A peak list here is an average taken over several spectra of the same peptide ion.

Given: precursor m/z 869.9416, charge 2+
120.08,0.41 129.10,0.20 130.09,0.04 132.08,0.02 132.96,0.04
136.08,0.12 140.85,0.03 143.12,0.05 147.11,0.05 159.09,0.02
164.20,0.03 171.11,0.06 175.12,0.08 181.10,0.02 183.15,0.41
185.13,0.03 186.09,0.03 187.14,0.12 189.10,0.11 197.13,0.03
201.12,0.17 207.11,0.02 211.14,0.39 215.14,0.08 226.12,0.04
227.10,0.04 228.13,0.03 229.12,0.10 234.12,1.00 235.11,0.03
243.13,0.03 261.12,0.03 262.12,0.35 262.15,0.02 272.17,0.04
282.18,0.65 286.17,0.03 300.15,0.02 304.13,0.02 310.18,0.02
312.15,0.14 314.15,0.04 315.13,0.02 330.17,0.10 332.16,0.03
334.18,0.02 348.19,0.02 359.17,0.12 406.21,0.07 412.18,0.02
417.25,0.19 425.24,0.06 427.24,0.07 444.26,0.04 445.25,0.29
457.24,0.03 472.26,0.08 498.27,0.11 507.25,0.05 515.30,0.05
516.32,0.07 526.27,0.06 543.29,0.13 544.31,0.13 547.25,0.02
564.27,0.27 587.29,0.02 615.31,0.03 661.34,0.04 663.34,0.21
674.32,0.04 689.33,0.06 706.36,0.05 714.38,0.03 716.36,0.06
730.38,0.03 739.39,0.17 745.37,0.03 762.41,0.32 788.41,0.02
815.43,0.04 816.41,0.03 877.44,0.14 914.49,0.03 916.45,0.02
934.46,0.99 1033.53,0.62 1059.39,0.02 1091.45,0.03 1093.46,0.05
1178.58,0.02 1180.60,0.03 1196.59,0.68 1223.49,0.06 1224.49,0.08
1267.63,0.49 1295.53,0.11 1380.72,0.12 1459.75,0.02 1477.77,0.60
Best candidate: [+57.0215]-GFPLAYVGDVVGTGSSR
Probability correct: 0.99
Lower-ranked matches: none close
Modified residues: carbamidomethylation on the N-terminus; Molecular formula: C77H119N21O25; Calculated monoisotopic mass: 1737.8686 Da; Explained intensity: 69%; Backbone bonds with an ion: 14 of 16; Source protein: Aconitate hydratase B (acnB, P36683); Location: 230-246; Order not shown by the fragments: G1-F2, G14-S15
Fragment ions: imm(F) (120.08) | imm(Y) (136.08) | y1 (175.12) | int. PL-CO (183.15) | int. LA (185.13) | int. AY-CO (207.11) | int. PL (211.14) | a2 (234.12) | int. AY (235.11) | b2 (262.12) | y2 (262.15) | int. PLA (282.18) | int. AYV (334.18) | int. LAY (348.19) | b3 (359.17) | y4 (406.21) | a4 (444.26) | int. PLAY (445.25) | b4 (472.26) | y5 (507.25) | a5 (515.30) | b5 (543.29) | int. PLAYV (544.31) | y6-NH3 (547.25) | y6 (564.27) | y7 (663.34) | b6 (706.36) | y15-H2O²⁺ (730.38) | y15²⁺ (739.39) | y8 (762.41) | y9 (877.44) | y10-H2O (916.45) | y10 (934.46) | y11 (1033.53) | y12-H2O (1178.58) | y12 (1196.59) | y13 (1267.63) | y14 (1380.72)

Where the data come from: Sample from Escherichia coli. Fragmentation by HCD.